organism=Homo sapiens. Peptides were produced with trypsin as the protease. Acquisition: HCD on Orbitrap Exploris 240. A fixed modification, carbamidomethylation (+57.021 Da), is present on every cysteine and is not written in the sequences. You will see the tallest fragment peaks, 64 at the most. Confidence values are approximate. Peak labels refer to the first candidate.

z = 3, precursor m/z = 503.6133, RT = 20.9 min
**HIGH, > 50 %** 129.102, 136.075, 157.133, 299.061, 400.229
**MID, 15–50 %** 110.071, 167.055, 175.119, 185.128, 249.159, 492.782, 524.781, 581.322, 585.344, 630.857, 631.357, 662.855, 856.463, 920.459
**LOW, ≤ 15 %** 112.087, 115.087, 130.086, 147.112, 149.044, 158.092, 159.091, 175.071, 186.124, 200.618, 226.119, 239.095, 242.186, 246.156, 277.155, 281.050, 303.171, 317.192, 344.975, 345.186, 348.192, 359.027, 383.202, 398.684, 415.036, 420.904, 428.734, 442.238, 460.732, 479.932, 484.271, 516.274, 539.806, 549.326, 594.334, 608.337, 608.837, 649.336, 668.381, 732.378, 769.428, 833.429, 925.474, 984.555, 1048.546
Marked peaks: 175.119 y1+ | 400.229 y3+ | 200.618 y3++ | 585.344 y5+ | 732.378 y6+ | 833.429 y7+ | 920.459 y8+ | 460.732 y8++ | 1048.546 y9+ | 524.781 y9++ | 581.322 y10++ | 662.855 y11++ | 442.238 y11+++ | 479.932 y12+++ | 185.128 b2+ | 348.192 b3+ | 158.092 y1-NH3+ | 383.202 y3-NH3+ | 668.381 y6-CH4SO+ | 769.428 y7-CH4SO+ | 856.463 y8-CH4SO+ | 428.734 y8-CH4SO++ | 984.555 y9-CH4SO+ | 492.782 y9-CH4SO++ | 549.326 y10-CH4SO++ | 630.857 y11-CH4SO++ | 157.133 a2+ | 186.124 int. GK | 226.119 int. PQ | 242.186 int. IK | 249.159 int. LY-CO | 277.155 int. LY | 112.087 imm R-NH3 | 136.075 imm Y | 631.357 y11-CH4SO++ isotope
Ranking:
#1 ALYIKSTM(+15.99)GKPQR - high, 99%
Mods: oxidation on M8
Precursor mass error: -0.0 ppm
Measured neutral mass: 1507.818 Da